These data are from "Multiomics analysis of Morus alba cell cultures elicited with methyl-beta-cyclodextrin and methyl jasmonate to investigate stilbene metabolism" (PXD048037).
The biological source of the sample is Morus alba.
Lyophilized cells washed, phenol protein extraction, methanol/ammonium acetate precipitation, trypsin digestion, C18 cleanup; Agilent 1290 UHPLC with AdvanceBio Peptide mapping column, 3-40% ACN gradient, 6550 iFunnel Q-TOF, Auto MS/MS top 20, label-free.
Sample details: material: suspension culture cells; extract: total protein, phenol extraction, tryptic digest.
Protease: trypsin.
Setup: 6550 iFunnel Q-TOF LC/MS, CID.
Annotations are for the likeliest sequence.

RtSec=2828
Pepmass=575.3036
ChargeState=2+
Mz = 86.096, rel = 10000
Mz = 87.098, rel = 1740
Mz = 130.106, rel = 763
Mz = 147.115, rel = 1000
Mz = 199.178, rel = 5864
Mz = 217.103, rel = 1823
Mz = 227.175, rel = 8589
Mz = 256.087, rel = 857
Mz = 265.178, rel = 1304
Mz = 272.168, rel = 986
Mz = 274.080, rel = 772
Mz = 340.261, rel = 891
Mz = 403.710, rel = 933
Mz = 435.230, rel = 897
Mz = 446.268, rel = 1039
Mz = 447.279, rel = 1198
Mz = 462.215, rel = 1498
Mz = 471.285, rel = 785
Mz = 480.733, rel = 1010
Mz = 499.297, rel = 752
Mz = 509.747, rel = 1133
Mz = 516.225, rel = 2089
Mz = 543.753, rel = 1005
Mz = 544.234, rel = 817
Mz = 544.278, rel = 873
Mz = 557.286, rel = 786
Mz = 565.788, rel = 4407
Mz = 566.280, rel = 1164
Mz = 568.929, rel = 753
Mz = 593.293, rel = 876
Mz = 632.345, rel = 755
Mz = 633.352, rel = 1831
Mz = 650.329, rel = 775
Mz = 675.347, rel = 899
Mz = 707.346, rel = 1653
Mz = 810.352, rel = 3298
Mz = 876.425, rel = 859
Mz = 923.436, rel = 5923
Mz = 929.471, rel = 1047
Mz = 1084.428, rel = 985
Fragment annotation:
imm. L/I: 86.096
imm. L/I 13C: 87.098
a2: 199.178
b2: 227.175
y2: 272.168
b3: 340.261
y3: 435.230
y9²⁺: 462.215
y5: 593.293
y6: 650.329
y7: 707.346
y8: 810.352
y9: 923.436
First choice: LIICGGSAYPR
Certainty: good
Other candidates: none in contention
Modifications: none
Molecular formula: C51H84N14O14S
Monoisotopic mass: 1148.6012 Da
Error: -7.4 ppm
Share of listed intensity explained: 58%
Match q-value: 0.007
From protein: Serine hydroxymethyltransferase (L484_026837, W9RUJ2)
Position in protein: 184-194
Observed mass: 1148.593 Da
Order not shown by the fragments: S7-A8, P10-R11